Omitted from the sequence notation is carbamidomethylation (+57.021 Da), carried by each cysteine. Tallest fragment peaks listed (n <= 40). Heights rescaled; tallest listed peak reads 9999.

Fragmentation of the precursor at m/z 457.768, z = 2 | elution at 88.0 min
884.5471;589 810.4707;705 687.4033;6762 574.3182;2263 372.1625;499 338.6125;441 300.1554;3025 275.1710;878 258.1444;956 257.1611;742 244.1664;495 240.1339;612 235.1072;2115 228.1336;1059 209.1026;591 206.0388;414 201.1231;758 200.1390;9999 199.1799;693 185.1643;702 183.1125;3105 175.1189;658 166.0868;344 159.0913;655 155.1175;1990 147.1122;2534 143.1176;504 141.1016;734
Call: NILADLQK, fairly high
PTMs: none
Calculated monoisotopic mass: 913.5233 Da
Explained intensity: 63%
Bonds covered: 4 of 7
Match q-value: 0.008
Protein match: Putative Lysophospholipase (Bd1415, Q6MN47)
Position in protein: 203-210
Residues whose order the peaks leave open: N1-I2, A4-L6
Interpreted peaks: 147.1122: y1, 275.1710: y2, 574.3182: y5, 687.4033: y6, 228.1336: b2, 257.1611: y2-18, 258.1444: y2-17, 200.1390: a2, 300.1554: int LAD

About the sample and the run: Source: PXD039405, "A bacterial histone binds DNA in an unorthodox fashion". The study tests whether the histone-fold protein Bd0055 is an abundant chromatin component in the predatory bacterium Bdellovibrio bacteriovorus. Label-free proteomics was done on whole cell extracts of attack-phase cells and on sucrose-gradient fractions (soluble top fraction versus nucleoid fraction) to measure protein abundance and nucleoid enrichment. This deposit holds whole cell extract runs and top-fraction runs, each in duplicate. Conditions of this sample: organism: Bdellovibrio bacteriovorus; material: cells; extract: whole cell extract; method: Q Exactive, HCD, 120 min gradient. Cleavage enzyme: trypsin. Fragment ions were generated by HCD.